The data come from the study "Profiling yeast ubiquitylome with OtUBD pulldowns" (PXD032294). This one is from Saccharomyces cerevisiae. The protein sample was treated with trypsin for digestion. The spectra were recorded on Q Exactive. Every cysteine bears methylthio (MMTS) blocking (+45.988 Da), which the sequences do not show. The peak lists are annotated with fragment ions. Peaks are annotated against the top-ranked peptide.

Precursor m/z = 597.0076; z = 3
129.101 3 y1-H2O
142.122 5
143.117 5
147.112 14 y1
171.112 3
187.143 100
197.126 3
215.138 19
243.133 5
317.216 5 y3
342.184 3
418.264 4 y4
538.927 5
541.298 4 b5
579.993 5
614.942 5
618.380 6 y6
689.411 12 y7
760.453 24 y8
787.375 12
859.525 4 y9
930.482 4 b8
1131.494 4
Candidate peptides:
#1 LANELIEFVAATVTGIK [near certain]
Mods: none
Monoisotopic mass: 1788.0033 Da
Mass error: -1.3 ppm
Cleavages seen: 8 of 16
Measured neutral mass: 1788.001 Da
Stretches of unproven order: L1-L5, I6-F8, T12-V13, G15-I16